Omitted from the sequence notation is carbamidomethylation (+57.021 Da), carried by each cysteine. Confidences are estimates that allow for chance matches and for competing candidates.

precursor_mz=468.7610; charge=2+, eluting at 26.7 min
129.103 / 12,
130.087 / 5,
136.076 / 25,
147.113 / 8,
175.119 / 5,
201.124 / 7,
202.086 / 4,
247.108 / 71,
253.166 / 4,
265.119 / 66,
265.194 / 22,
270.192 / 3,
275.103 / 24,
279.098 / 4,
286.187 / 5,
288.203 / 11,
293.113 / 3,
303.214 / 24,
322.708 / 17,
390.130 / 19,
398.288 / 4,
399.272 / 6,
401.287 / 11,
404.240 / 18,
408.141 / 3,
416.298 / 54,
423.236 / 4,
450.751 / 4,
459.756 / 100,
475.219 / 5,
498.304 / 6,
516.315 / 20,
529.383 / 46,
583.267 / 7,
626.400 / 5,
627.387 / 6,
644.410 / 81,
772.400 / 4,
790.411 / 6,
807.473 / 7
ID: EYDLLRK, high, 99%
Chemical formula: C42H69N11O13 | Precursor error: -0.2 ppm | Explained intensity: 79% | Cleavages seen: 6 of 6 | Neutral mass: 935.507 Da | Residues whose order the peaks leave open: none
Matched peaks: 147.113 is y1 +K; 303.214 is y2 +R; 416.298 is y3 +L; 529.383 is y4 +L; 265.194 is y4(2+); 644.410 is y5 +D; 322.708 is y5(2+); 807.473 is y6 +Y; 404.240 is y6(2+); 293.113 is b2 +EY; 408.141 is b3 +D; 790.411 is b6 +LLR; 129.103 is y1-H2O; 130.087 is y1-NH3; 286.187 is y2-NH3; 398.288 is y3-H2O; 399.272 is y3-NH3; 626.400 is y5-H2O; 627.387 is y5-NH3; 275.103 is b2-H2O; 390.130 is b3-H2O; 772.400 is b6-H2O; 265.119 is a2; 459.756 is precursor-H2O(2+); 270.192 is int(LR); 279.098 is int(YD); 498.304 is int(DLLR); 136.076 is immonium Y

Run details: Recorded for this sample: run type: standard. Fragmentation was carried out by HCD. No biological sample was used; the peptides were synthesised.